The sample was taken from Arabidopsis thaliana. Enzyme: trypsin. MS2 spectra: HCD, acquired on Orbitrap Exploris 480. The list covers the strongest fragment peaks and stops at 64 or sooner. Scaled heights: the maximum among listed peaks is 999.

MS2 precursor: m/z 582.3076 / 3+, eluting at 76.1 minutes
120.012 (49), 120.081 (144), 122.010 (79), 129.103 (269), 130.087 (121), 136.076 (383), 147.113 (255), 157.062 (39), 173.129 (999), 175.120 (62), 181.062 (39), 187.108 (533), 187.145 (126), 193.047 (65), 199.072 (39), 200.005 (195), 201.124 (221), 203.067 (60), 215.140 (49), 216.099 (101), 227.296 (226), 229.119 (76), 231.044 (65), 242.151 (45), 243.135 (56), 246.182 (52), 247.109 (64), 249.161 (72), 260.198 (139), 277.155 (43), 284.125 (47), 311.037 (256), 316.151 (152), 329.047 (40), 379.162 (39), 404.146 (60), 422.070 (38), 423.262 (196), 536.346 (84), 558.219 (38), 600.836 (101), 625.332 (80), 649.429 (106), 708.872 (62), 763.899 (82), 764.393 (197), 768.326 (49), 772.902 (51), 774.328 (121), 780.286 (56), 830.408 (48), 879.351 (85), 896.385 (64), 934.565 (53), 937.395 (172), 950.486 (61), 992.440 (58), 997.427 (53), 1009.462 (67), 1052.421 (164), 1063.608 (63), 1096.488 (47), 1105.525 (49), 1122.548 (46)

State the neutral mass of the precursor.
Computed: 1743.901 Da. Method: (m/z − 1.00728) × 3.

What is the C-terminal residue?
Lysine, K.

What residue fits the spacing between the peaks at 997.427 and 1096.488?
They sit 99.061 apart, and that matches valine (V) (residue mass 99.068).

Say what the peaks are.
147.113 y1, 260.198 y2, 423.262 y3, 536.346 y4, 649.429 y5, 934.565 y8, 1063.608 y9, 600.836 y10^2, 708.872 y12^2, 772.902 y13^2, 201.124 b2, 997.427 b9, 1096.488 b10, 129.103 y1-18, 130.087 y1-17, 763.899 y13-18^2, 764.393 y13-17^2, 173.129 a2, 216.099 int. QS, 242.151 int. LQ, 249.161 int. IY-28, 277.155 int. IY, 136.076 imm. Y

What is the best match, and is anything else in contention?
SLQSEHEDAVLIYLK (very strong)